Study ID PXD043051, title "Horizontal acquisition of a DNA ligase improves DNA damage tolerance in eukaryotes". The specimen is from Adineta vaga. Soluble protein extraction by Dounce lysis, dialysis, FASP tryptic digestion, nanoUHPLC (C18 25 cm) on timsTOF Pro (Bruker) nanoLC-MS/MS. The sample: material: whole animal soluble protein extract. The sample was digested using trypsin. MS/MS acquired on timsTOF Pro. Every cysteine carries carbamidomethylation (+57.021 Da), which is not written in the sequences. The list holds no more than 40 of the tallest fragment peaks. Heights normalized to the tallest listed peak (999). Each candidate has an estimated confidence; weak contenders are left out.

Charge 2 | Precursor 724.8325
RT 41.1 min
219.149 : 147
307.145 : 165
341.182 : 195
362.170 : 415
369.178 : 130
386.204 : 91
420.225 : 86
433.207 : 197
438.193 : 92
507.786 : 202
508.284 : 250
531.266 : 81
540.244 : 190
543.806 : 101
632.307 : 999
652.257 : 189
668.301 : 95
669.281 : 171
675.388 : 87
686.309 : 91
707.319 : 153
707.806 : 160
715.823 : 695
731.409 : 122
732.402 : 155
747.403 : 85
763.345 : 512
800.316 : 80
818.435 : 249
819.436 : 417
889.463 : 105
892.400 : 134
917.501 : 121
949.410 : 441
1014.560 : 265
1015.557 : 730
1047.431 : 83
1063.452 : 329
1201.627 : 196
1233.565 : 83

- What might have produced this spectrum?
  1) QSGLNGEMPDICK [99%]

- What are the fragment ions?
  307.15 = y2 | 420.23 = y3 | 632.31 = y5 | 763.35 = y6 | 892.40 = y7 | 949.41 = y8 | 1063.45 = y9 | 1233.57 = y11 | 386.20 = b4 | 686.31 = b7 | 369.18 = b4-NH3 | 540.24 = b6-NH3 | 668.30 = b7-H2O | 669.28 = b7-NH3 | 800.32 = b8-NH3 | 715.82 = precursor-H2O++

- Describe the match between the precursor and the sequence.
  The expected m/z is 724.8291, making the error +4.8 ppm.

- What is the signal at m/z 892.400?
  mz=892.400; ion=y7; description=the last 7 residues (EMPDICK), charge 1+